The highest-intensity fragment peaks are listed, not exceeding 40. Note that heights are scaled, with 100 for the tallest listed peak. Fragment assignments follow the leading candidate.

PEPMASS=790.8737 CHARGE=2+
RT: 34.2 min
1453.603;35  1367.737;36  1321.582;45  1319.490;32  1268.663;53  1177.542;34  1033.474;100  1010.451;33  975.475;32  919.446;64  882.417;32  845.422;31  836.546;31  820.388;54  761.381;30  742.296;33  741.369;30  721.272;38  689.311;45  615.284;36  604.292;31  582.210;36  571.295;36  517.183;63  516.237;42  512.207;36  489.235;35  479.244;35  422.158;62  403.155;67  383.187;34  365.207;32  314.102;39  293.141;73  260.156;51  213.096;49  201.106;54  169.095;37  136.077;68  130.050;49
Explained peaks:
mz,ion
260.156,y(2) +LQ
761.381,y(7)
975.475,y(9) +DV
422.158,b(3) +EEY
820.388,b(7)
919.446,b(8) +V
1321.582,b(12)
130.050,y(1)-NH3
403.155,internal DSEA
136.077,Y immonium
Matches: {"EEYLADVVDSEALQ": "strong, 90%"}
Modifications: none; Chemical formula: C68H105N15O28; Error: +4.7 ppm; Cleavages seen: 5 of 13; Neutral mass: 1579.733 Da

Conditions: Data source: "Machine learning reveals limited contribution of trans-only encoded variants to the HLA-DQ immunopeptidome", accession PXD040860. Species of origin: Homo sapiens. HLA-DQ-bound peptides were purified with an HLA-DQ-specific antibody from 16 HLA-homozygous B lymphoblastoid cell lines covering 14 frequent HLA-DQ molecules. The data were used to train and evaluate a peptide presentation predictor and to test whether trans-only HLA-DQ alpha/beta variants contribute to the HLA-DQ immunopeptidome. Each cell line's eluate was fractionated by reversed-phase HPLC, and each fraction was run separately. The peptides were measured without protease digestion. Instrument used: TripleTOF 5600.